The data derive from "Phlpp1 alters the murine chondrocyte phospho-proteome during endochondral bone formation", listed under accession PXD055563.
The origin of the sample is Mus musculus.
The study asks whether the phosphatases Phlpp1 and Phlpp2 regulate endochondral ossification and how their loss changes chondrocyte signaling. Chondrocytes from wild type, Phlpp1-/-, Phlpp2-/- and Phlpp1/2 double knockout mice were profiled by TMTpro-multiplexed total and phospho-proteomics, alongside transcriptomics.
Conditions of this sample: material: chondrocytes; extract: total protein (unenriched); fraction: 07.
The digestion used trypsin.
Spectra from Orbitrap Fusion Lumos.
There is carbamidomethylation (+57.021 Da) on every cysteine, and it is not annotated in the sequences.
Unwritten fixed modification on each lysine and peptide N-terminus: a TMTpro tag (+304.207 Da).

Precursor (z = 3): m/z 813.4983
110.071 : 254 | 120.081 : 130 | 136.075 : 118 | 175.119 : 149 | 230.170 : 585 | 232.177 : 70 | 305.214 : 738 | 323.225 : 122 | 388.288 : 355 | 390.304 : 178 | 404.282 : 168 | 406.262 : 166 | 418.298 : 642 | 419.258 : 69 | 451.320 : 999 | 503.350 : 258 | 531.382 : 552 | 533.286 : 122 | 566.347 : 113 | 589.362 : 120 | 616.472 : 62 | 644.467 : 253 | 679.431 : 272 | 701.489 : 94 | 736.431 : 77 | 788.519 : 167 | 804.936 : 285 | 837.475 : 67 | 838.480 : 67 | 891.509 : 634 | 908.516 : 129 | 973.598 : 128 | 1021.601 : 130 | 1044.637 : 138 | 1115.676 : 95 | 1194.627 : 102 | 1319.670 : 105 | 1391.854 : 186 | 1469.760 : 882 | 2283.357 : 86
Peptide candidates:
1) LLIGSANAAKPDLDK: 99%
Elemental formula: C91[13C]21H191N21[15N]6O31; Precursor error: +0.2 ppm; Bond coverage: 12 of 14; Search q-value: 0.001; Termini: one end was not made by the enzyme; Order taken from the database: A6-N7, P11-D12
Matched peaks: 305.214 [cleaved tag], 390.304 [a(1)], 418.298 [b(1)], 451.320 [y(1)], 531.382 [b(2)], 566.347 [y(2)], 616.472 [a(3)], 644.467 [b(3)], 679.431 [y(3)], 701.489 [b(4)], 788.519 [b(5)], 891.509 [y(5)], 973.598 [b(7)], 1044.637 [b(8)], 1115.676 [b(9)]